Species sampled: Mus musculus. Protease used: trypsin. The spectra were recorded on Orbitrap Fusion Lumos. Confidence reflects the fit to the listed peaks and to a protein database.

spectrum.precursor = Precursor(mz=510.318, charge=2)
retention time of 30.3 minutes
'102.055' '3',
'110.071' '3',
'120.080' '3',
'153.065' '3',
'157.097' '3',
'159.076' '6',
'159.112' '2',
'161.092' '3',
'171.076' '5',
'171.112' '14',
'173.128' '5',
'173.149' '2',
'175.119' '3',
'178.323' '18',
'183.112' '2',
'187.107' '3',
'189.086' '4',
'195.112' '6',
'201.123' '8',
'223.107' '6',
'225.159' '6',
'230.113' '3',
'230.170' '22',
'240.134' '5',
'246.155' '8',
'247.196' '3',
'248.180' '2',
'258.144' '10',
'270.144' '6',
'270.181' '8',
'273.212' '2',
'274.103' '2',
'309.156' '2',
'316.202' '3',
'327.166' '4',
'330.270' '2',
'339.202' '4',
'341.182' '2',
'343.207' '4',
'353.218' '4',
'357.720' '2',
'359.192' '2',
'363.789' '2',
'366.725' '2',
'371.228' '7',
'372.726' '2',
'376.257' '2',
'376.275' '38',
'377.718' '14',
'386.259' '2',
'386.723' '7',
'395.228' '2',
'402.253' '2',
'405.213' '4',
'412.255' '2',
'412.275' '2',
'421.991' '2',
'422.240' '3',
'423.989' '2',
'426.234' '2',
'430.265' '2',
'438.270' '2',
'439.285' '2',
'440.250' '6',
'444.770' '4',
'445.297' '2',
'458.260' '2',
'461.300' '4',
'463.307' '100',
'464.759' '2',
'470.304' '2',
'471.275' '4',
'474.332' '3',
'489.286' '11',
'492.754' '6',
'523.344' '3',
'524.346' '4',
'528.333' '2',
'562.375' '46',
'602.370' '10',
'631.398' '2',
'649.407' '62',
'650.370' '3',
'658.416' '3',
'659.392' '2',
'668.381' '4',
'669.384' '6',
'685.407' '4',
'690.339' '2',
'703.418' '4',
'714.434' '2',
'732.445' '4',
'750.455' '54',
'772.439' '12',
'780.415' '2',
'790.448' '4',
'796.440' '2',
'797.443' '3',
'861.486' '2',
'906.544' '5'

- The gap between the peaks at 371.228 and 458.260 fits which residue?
  For a gap of 87.032, the match is serine (S), with residue mass 87.032.

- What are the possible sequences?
  LGVTSVSK(tmt), probability 99%

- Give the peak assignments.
  * 463.31 = y2
* 649.41 = y4
* 750.46 = y5
* 562.38 = y3
* 376.28 = y1
* 230.17 = cleaved tag
* 171.11 = b2
* 258.14 = int GVT
* 270.18 = b3
* 201.12 = int VT
* 371.23 = b4
* 440.25 = b5-H2O
* 171.08 = int TS-H2O
* 240.13 = int GVT-H2O
* 173.13 = int VT-CO
* 906.54 = y7
* 189.09 = int TS
* 444.77 = y7-H2O^2
* 732.45 = y5-H2O
* 353.22 = b4-H2O
* 157.10 = int GV
* 316.20 = y4-H2O^2
* 161.09 = int TS-CO
* 187.11 = int SV
* 445.30 = y2-H2O
* 159.11 = int SV-CO
* 458.26 = b5
* 430.27 = a5
* 366.73 = y5-H2O^2
* 631.40 = y4-H2O
* 183.11 = int VT-H2O